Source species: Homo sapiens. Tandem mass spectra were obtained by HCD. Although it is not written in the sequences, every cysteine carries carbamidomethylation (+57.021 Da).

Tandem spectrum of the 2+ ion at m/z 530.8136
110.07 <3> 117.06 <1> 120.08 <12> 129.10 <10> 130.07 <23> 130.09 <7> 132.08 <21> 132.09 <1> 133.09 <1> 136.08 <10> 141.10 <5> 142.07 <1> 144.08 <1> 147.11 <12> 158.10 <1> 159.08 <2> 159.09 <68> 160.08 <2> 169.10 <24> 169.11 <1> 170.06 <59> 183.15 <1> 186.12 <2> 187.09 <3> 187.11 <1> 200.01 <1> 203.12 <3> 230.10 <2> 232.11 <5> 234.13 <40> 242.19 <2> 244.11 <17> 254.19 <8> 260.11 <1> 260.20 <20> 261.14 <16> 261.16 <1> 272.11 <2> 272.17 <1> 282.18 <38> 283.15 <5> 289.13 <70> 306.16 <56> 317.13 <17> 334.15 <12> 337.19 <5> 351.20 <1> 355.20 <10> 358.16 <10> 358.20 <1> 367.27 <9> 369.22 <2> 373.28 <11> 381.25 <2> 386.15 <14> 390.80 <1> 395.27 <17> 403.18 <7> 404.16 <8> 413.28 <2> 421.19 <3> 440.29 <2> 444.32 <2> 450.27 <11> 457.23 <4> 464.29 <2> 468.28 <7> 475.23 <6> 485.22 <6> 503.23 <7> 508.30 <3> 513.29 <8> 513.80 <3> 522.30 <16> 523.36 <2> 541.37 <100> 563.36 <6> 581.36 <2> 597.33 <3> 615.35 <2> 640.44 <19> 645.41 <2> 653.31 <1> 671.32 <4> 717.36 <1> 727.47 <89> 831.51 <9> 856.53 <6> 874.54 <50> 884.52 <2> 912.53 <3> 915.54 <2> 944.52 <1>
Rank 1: WFSVPAILK
Confidence in the match: secure, 99%
Calculated monoisotopic mass: 1059.6117 Da; Matched intensity: 56%; Protein match: Ribosyldihydronicotinamide dehydrogenase [quinone] (NQO2, P16083); Location: 106-114; Protein's organism: Homo sapiens; Measured neutral mass: 1059.613 Da; Residues whose order the peaks leave open: none
Matched peaks:
120.08	F immonium
129.10	y1-18
130.09	y1-17
141.10	PA-28 internal
147.11	y1
159.09	W immonium
169.10	PA internal
187.11	SV internal
242.19	y2-18
260.20	y2
282.18	PAI internal
306.16	a2
334.15	b2
355.20	SVPA internal
373.28	y3
381.25	VPAI internal
395.27	PAIL internal
403.18	b3-18
421.19	b3
444.32	y4
522.30	parent-17(2+)
541.37	y5
640.44	y6
727.47	y7
856.53	y8-18
874.54	y8